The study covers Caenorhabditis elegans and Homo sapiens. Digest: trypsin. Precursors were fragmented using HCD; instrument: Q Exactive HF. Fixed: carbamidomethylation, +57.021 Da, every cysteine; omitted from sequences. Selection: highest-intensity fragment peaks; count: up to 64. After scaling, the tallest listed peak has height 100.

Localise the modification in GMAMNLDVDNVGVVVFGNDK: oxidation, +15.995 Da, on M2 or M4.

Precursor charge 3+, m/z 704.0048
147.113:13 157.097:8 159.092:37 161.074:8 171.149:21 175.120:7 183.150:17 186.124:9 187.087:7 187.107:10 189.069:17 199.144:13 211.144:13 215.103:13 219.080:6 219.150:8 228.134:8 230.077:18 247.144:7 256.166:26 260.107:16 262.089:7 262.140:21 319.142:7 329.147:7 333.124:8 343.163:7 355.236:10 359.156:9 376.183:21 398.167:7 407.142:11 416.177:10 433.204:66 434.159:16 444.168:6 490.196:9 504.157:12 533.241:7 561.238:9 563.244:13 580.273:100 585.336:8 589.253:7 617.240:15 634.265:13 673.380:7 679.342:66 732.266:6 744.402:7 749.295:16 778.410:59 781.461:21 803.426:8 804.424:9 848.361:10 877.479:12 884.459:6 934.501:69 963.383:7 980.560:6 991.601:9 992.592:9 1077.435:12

The location is M4: GMAM(+15.99)NLDVDNVGVVVFGNDK. b_2 at 189.069 and b_3 at 260.107: consistent with M4, not with M2.

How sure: high
Fragment ions: 147.113 [y_1], 157.097 [VG internal], 161.074 [a_2], 171.149 [VV-CO internal], 187.107 [DV-CO internal], 189.069 [b_2], 199.144 [VV internal], 215.103 [DV internal], 219.080 [AM(+15.99) internal], 219.150 [VF-CO internal], 228.134 [NL internal], 230.077 [DN internal], 247.144 [VF internal], 256.166 [VGV internal], 260.107 [b_3], 262.140 [y_2], 319.142 [FGN internal], 329.147 [VDN internal], 333.124 [AM(+15.99)N internal], 343.163 [NLD internal], 355.236 [VGVV internal], 359.156 [y_3-NH3], 376.183 [y_3], 407.142 [b_4], 416.177 [y_4-NH3], 433.204 [y_4], 490.196 [M(+15.99)NLD internal], 504.157 [b_5-NH3], 563.244 [y_5-NH3], 580.273 [y_5], 617.240 [b_6-NH3], 634.265 [b_6], 679.342 [y_6], 732.266 [b_7-NH3], 749.295 [b_7], 778.410 [y_7], 848.361 [b_8], 877.479 [y_8], 934.501 [y_9], 963.383 [b_9], 1077.435 [b_10]